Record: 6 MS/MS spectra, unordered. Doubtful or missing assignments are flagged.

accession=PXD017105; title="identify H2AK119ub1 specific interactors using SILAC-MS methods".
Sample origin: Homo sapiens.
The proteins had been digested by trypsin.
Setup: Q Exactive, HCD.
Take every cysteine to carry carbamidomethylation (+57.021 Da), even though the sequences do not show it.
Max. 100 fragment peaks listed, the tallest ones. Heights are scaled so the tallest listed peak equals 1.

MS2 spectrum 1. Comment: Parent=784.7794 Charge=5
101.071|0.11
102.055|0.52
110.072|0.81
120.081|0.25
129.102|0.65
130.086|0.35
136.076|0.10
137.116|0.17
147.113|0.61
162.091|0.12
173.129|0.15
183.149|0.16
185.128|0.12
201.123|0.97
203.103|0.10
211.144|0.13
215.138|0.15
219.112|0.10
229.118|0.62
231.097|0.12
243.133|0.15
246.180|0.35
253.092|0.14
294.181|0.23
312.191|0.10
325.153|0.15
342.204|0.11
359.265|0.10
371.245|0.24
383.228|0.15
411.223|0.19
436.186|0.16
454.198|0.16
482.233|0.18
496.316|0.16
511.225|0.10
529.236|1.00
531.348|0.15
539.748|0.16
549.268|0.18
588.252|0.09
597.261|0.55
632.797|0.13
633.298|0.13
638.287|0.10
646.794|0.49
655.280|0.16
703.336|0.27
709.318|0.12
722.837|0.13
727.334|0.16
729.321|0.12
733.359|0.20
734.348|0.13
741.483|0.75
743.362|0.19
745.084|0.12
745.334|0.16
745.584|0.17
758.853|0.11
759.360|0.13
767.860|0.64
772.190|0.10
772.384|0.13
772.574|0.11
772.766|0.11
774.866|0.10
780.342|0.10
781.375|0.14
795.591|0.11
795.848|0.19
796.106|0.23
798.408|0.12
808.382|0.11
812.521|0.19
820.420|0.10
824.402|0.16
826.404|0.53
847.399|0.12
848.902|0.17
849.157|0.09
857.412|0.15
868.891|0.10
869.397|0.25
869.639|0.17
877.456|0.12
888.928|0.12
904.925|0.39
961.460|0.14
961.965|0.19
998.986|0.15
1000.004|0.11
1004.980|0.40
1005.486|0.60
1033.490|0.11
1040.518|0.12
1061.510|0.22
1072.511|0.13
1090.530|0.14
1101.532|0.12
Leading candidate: EQRDPTVHDDVLELEM[Oxidation]DELNRHECMAPLTALVK (confidence 85%); else EQRDPTVHDDVLELEMDELNRHECM[Oxidation]APLTALVK (confidence 10%)
Mass error: +1.4 ppm
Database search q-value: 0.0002
Ion assignments for the first candidate: y1 at 147.113 | y2 at 246.180 | y3 at 359.265 | y5 at 531.348 | y7 at 741.483 | y7++ at 371.245 | y8 at 812.521 | y14++ at 820.420 | y18++ at 1072.511 | y31^5 at 733.359 | b4 at 529.236 | b6 at 727.334 | b7 at 826.404 | b8++ at 482.233 | b9++ at 539.748 | b10++ at 597.261 | b11++ at 646.794 | b12++ at 703.336 | b13++ at 767.860 | b14++ at 824.402 | b15++ at 888.928 | y1-H2O at 129.102 | y1-NH3 at 130.086 | y18-CH4SO++ at 1040.518 | b4-H2O at 511.225 | b6-H2O at 709.318 | b10-H2O++ at 588.252 | b11-NH3++ at 638.287 | b13-H2O++ at 758.853 | a1 at 102.055 | a7 at 798.408 | precursor-NH3^5 at 781.375 | int. TV-CO at 173.129 | int. PL-CO at 183.149 | int. AL at 185.128 | int. TV at 201.123 | int. PL at 211.144 | int. LT at 215.138 | int. LE at 243.133 | int. HD at 253.092 | int. PLT-H2O at 294.181 | int. PLT at 312.191 | int. VLE at 342.204 | int. APLT at 383.228 | imm Q at 101.071 | imm H at 110.072 | b13-H2O++ M+1 at 759.360

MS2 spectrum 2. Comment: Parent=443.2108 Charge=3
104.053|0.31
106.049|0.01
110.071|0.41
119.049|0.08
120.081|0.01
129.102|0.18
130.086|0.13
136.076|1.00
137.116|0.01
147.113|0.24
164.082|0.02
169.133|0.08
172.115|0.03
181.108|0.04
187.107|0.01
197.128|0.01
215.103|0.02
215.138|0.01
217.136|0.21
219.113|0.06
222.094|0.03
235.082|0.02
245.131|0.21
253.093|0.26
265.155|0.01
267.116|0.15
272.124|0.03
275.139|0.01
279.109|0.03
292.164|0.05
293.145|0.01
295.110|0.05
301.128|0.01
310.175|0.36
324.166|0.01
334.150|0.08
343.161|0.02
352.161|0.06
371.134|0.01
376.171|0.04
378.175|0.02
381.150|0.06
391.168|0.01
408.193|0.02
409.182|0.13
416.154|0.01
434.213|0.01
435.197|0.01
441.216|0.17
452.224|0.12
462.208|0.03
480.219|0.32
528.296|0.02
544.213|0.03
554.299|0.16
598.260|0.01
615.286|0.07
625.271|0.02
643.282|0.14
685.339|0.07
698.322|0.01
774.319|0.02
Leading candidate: HDVGAYMLMYK (confidence 99%)
Mass error: +0.4 ppm
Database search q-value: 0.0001
Ion assignments: y1 at 147.113 | y2 at 310.175 | y3 at 441.216 | y4 at 554.299 | y5 at 685.339 | b2 at 253.093 | b3 at 352.161 | b4 at 409.182 | b5 at 480.219 | b6 at 643.282 | b7 at 774.319 | y1-H2O at 129.102 | y1-NH3 at 130.086 | y2-H2O at 292.164 | b2-H2O at 235.082 | b3-H2O at 334.150 | b4-H2O at 391.168 | b5-H2O at 462.208 | b6-H2O at 625.271 | b8-H2O++ at 435.197 | a3 at 324.166 | a5 at 452.224 | a6 at 615.286 | int. DV-CO at 187.107 | int. DV at 215.103 | int. ML-CO at 217.136 | int. ML at 245.131 | int. YM-CO at 267.116 | int. DVG at 272.124 | int. YM at 295.110 | int. DVGA at 343.161 | int. MLM at 376.171 | int. YML at 408.193 | imm M at 104.053 | imm H at 110.071 | imm Y at 136.076

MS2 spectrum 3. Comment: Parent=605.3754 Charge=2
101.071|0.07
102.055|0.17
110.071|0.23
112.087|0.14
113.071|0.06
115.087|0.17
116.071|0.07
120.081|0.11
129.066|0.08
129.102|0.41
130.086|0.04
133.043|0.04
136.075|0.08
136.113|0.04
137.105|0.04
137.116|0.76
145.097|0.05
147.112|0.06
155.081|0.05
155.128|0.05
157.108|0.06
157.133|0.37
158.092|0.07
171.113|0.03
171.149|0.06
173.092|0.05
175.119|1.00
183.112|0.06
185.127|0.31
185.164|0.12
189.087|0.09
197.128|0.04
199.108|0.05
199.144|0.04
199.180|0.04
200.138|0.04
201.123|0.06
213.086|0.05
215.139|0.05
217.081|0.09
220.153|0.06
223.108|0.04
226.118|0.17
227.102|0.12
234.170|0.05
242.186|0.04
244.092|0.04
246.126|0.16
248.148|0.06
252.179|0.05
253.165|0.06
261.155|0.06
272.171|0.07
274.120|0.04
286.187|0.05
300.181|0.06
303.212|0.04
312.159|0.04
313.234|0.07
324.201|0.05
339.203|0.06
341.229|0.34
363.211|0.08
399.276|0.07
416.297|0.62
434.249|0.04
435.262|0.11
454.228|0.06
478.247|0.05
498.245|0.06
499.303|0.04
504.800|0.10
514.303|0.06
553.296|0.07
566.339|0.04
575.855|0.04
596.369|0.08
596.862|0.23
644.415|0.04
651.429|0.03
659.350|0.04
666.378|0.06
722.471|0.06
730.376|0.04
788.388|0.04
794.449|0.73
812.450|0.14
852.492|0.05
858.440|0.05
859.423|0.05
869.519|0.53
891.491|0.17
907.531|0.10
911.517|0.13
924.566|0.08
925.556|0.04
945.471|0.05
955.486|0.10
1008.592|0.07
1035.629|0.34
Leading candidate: AIRPQIDLKR (confidence 99%)
Mass error: +0.7 ppm
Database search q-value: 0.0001
Ion assignments: y1 at 175.119 | y2 at 303.212 | y3 at 416.297 | y7 at 869.519 | y7++ at 435.262 | b2 at 185.127 | b3 at 341.229 | b5 at 566.339 | b7 at 794.449 | b8 at 907.531 | b9 at 1035.629 | y1-H2O at 157.108 | y1-NH3 at 158.092 | y2-NH3 at 286.187 | y7-NH3 at 852.492 | y8-NH3 at 1008.592 | y8-NH3++ at 504.800 | b3-NH3 at 324.201 | a2 at 157.133 | a3 at 313.234 | precursor-H2O++ at 596.369 | precursor-NH3++ at 596.862 | int. PQ at 226.118 | int. LK at 242.186 | int. PQI at 339.203 | int. PQID at 454.228 | imm Q at 101.071 | imm R-NH3 at 112.087

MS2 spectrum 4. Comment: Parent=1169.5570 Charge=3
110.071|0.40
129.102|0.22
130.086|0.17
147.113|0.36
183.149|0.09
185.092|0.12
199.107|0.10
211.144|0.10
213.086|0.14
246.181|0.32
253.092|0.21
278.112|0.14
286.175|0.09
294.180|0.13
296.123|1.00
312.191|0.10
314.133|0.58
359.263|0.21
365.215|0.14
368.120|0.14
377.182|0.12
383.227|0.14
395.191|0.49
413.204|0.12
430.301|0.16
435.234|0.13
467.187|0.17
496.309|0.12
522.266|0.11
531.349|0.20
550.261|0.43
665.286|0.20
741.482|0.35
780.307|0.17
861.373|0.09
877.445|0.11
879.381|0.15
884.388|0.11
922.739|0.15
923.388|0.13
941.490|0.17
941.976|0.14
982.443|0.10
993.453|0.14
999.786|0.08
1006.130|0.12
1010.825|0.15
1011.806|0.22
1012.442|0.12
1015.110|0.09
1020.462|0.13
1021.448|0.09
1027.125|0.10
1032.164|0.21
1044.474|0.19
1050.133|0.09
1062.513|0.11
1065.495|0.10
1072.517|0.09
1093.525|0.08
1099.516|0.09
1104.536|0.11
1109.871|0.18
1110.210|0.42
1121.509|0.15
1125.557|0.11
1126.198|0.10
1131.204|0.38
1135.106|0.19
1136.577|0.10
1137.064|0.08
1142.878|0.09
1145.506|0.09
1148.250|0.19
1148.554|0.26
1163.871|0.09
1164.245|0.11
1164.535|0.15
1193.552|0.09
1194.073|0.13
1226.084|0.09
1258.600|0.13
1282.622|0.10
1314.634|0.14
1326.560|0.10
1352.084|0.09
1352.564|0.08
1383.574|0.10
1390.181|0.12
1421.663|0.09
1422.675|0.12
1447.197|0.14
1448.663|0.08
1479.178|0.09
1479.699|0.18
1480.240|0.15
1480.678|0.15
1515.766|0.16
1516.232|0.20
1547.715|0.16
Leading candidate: DPTVHDDVLELEM[Oxidation]DELNRHECMAPLTALVK (confidence 75%); else DPTVHDDVLELEMDELNRHECM[Oxidation]APLTALVK (confidence 25%)
Ion assignments for the first candidate: y1 at 147.113 | y2 at 246.181 | y3 at 359.263 | y4 at 430.301 | y5 at 531.349 | y7 at 741.482 | y16++ at 941.490 | y18++ at 1072.517 | y22++ at 1314.634 | y26++ at 1547.715 | y29+++ at 1131.204 | b2 at 213.086 | b3 at 314.133 | b4 at 413.204 | b5 at 550.261 | b6 at 665.286 | b7 at 780.307 | b8 at 879.381 | b10 at 1121.509 | b23++ at 1383.574 | y1-H2O at 129.102 | y1-NH3 at 130.086 | b3-H2O at 296.123 | b4-H2O at 395.191 | b8-H2O at 861.373 | a2 at 185.092 | a5 at 522.266 | precursor-NH3+++ at 1163.871 | int. PL-CO at 183.149 | int. PT at 199.107 | int. PL at 211.144 | int. HD at 253.092 | int. LTA at 286.175 | int. PLT-H2O at 294.180 | int. PLT at 312.191 | int. HDD at 368.120 | int. APLT at 383.227 | int. PTVH at 435.234 | int. VHDD at 467.187 | int. PLTAL at 496.309 | imm H at 110.071

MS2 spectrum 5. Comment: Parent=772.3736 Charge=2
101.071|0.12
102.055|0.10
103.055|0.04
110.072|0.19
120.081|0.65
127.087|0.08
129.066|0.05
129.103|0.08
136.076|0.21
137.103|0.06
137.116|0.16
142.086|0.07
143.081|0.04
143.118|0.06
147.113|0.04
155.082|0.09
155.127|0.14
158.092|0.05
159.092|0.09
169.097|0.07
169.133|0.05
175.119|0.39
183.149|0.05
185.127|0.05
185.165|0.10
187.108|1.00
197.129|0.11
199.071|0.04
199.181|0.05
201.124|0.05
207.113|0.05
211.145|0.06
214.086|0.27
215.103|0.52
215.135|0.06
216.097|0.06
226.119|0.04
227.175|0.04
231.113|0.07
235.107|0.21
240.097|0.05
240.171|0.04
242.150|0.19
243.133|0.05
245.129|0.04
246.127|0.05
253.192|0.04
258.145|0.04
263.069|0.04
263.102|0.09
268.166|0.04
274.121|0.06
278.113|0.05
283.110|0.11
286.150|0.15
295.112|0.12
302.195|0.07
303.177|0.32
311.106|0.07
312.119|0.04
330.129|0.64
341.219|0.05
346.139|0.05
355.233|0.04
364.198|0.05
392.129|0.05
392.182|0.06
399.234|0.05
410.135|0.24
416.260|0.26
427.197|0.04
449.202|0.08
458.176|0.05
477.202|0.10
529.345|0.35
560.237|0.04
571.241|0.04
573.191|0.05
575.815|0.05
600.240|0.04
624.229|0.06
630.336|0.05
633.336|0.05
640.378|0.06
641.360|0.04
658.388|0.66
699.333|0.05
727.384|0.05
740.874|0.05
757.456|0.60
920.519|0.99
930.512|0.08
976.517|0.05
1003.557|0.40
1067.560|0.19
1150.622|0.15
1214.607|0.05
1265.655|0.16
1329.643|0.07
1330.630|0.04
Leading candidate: DVDFM[Oxidation]YVELIQR (confidence 99%)
Mass error: -4.0 ppm
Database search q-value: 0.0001
Ion assignments: y1 at 175.119 | y2 at 303.177 | y3 at 416.260 | y4 at 529.345 | y5 at 658.388 | y6 at 757.456 | y7 at 920.519 | y8 at 1067.560 | y9 at 1214.607 | y10 at 1329.643 | b2 at 215.103 | b3 at 330.129 | b4 at 477.202 | b5 at 624.229 | y1-NH3 at 158.092 | y2-NH3 at 286.150 | y3-NH3 at 399.234 | y5-H2O at 640.378 | y5-NH3 at 641.360 | y8-CH4SO at 1003.557 | y9-CH4SO at 1150.622 | y10-CH4SO at 1265.655 | b3-H2O at 312.119 | b5-CH4SO at 560.237 | a2 at 187.108 | a4 at 449.202 | int. LI-CO at 199.181 | int. LI at 227.175 | int. DF-CO at 235.107 | int. IQ at 242.150 | int. EL at 243.133 | int. DF at 263.102 | int. M[Oxidation]Y-CO at 283.110 | int. FM[Oxidation] at 295.112 | int. M[Oxidation]Y at 311.106 | int. LIQ at 355.233 | int. YVE at 392.182 | int. DFM[Oxidation] at 410.135 | int. FM[Oxidation]Y at 458.176 | imm Q at 101.071 | imm E at 102.055 | imm F at 120.081 | imm Y at 136.076

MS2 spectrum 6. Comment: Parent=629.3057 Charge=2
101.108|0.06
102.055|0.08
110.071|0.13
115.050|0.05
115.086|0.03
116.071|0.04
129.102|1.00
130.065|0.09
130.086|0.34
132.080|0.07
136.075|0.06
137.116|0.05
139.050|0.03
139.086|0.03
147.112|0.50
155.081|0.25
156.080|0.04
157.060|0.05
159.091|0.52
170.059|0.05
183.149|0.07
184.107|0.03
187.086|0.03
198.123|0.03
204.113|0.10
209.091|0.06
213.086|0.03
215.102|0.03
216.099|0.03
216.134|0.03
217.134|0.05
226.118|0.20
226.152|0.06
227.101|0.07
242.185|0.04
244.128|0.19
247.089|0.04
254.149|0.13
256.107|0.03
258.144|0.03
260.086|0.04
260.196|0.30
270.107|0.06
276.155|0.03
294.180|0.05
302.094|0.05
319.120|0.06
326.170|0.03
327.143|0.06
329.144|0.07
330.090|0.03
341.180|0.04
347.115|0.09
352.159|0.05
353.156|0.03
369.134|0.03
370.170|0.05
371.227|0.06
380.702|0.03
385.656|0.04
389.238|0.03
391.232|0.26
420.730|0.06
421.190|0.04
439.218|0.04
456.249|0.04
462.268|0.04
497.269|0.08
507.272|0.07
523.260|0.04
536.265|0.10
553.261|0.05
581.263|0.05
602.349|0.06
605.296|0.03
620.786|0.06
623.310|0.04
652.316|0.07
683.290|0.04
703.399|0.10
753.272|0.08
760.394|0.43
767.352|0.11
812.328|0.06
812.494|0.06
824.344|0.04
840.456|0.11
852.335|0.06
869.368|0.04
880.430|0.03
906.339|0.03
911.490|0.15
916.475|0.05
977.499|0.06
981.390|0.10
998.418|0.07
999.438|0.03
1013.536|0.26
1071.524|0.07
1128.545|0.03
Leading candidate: WCAHTNVELK (confidence 99%)
Mass error: -0.3 ppm
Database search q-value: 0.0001
Ion assignments: y1 at 147.112 | y2 at 260.196 | y3 at 389.238 | y5 at 602.349 | y6 at 703.399 | y7 at 840.456 | y7++ at 420.730 | y8 at 911.490 | y8++ at 456.249 | y9 at 1071.524 | y9++ at 536.265 | b2 at 347.115 | b6++ at 385.656 | b7 at 869.368 | b8 at 998.418 | y1-H2O at 129.102 | y1-NH3 at 130.086 | y2-H2O at 242.185 | y3-H2O at 371.227 | b6-NH3 at 753.272 | b7-NH3 at 852.335 | b8-NH3 at 981.390 | a2 at 319.120 | precursor-NH3++ at 620.786 | int. HTN at 353.156 | int. CAH at 369.134 | imm K at 101.108 | imm E at 102.055 | imm H at 110.071 | imm W at 159.091